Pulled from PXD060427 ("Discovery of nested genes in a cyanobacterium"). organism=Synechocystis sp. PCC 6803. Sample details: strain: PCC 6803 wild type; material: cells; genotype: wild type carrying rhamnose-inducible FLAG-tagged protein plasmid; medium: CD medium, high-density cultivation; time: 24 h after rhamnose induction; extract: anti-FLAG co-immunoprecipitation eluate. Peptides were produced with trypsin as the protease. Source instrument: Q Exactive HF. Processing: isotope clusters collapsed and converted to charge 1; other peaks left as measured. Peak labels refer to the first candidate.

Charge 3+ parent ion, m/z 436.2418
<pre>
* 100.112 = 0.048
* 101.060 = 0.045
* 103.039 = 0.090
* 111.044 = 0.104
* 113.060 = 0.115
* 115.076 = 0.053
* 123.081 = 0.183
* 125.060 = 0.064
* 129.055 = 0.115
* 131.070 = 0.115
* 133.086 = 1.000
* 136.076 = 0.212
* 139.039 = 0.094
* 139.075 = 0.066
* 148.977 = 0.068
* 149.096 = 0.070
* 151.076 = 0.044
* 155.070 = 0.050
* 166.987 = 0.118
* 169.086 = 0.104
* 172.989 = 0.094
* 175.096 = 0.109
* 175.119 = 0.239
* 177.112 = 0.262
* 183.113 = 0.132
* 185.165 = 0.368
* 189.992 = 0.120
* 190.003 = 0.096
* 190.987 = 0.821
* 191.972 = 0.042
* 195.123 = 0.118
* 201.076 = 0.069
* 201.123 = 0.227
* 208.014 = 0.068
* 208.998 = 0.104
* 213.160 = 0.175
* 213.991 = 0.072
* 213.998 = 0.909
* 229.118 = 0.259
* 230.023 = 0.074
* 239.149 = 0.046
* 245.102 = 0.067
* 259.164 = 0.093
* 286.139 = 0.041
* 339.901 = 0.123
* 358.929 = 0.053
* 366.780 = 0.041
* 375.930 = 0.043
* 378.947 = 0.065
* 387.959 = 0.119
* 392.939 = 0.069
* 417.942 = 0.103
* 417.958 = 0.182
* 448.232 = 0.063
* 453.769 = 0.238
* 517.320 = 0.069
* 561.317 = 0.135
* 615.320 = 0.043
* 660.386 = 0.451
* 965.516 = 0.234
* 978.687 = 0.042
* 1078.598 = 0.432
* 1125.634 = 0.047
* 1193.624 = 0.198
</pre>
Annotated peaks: y1 = 175.119; y4 = 517.320; y4(2+) = 259.164; y8 = 965.516; y9 = 1078.598; y10 = 1193.624; b2 = 229.118; y5-NH3 = 615.320; a2 = 201.123; Imm-Y = 136.076
Suggested sequence: LDLGYLDSVRR
Est. probability: 0.99
Could also be: none close
PTMs: none; Theoretical neutral mass: 1305.7041 Da; Error: -0.4 ppm; Share of listed intensity explained: 20%; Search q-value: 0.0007; Protein match: Light-dependent protochlorophyllide reductase (por, Q59987); Protein's organism: Synechocystis sp.